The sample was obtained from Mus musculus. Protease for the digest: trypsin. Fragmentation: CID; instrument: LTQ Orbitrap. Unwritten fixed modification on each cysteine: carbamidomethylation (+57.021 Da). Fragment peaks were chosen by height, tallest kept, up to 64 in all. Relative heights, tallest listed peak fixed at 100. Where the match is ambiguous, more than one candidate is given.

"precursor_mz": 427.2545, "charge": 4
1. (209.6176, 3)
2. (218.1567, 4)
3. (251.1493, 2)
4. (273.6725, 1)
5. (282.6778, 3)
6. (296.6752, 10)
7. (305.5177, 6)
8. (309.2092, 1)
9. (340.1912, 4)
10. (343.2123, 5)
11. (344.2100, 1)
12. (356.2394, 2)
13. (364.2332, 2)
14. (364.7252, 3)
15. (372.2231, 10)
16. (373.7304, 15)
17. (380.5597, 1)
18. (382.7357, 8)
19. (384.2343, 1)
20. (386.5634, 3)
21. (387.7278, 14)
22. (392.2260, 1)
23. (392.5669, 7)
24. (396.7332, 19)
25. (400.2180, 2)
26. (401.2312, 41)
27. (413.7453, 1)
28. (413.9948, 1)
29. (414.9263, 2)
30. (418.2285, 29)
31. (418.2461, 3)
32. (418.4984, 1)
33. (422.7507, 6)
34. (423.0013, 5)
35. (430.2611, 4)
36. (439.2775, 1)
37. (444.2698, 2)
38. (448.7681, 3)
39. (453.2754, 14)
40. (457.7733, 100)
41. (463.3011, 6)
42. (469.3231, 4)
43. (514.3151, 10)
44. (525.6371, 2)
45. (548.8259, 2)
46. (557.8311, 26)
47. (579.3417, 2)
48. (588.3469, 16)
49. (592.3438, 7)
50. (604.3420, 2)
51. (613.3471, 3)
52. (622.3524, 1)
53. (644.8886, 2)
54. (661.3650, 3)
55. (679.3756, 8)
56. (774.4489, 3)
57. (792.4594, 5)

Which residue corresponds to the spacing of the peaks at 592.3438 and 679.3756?
Taking the difference yields 87.0318, in agreement with serine (S), residue mass 87.0320.

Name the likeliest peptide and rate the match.
1) LHLVESLLNRIPSSK, 99%

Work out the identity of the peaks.
209.6176 = y4++, 251.1493 = b2, 296.6752 = b5++, 305.5177 = y8+++, 340.1912 = b6++, 343.2123 = y9+++, 344.2100 = y6++, 364.2332 = b3, 372.2231 = y10+++, 384.2343 = internal LNR, 387.7278 = b7-H2O++, 392.2260 = y7-H2O++, 392.5669 = b10+++, 396.7332 = b7++, 400.2180 = y4-H2O, 401.2312 = y7++, 418.2285 = y4, 422.7507 = parent-H2O++++, 423.0013 = parent-NH3++++, 430.2611 = b11+++, 444.2698 = b8-H2O++, 448.7681 = y8-H2O++, 453.2754 = b8++, 457.7733 = y8++, 463.3011 = b4, 514.3151 = y9++, 548.8259 = y10-H2O++, 557.8311 = y10++, 579.3417 = b10-H2O++, 588.3469 = b10++, 592.3438 = b5, 613.3471 = y11-H2O++, 622.3524 = y11++, 644.8886 = b11++, 661.3650 = b6-H2O, 679.3756 = b6, 774.4489 = b7-H2O, 792.4594 = b7

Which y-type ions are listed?
y4, y6, y7, y8, y9, y10 and y11.

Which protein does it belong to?
Proteasome adapter and scaffold protein ECM29 (Ecpas, Q6PDI5), residues 833 to 847.

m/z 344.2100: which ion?
It is y6++ at m/z 344.2100: the last 6 residues (RIPSSK), charge 2+.